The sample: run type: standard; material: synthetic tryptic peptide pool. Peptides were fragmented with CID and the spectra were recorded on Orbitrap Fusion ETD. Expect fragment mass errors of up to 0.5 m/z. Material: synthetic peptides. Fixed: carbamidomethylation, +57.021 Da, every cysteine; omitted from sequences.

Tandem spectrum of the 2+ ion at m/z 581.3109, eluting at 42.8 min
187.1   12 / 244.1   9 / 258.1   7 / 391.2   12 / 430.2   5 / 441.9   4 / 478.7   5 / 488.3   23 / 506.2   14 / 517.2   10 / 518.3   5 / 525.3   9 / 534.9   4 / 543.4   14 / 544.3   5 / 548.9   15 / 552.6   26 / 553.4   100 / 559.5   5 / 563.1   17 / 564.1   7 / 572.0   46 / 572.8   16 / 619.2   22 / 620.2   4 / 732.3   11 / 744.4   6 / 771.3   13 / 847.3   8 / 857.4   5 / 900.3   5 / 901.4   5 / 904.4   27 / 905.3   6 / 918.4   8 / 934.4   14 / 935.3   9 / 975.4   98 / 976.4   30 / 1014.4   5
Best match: SVAGDIIDFPK - confident
Modifications: none | Calculated mass: 1160.6077 Da | Precursor error: -0.4 ppm | Matched intensity: 57% | Backbone bonds with an ion: 8 of 10 | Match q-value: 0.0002 | Precursor neutral mass: 1160.607 Da | Residues the ladder does not order: S1-V2, P10-K11
Interpreted peaks:
b2	187.1
y2	244.1
b3	258.1
y3	391.2
b5	430.2
y9++	488.3
y4	506.2
b6-H2O	525.3
precursor-H2O++	572.0
y5	619.2
y5 M+1	620.2
y6	732.3
b8	771.3
y7	847.3
b9-H2O	900.3
y8	904.4
y8 M+1	905.3
b9	918.4
y9	975.4
y9 M+1	976.4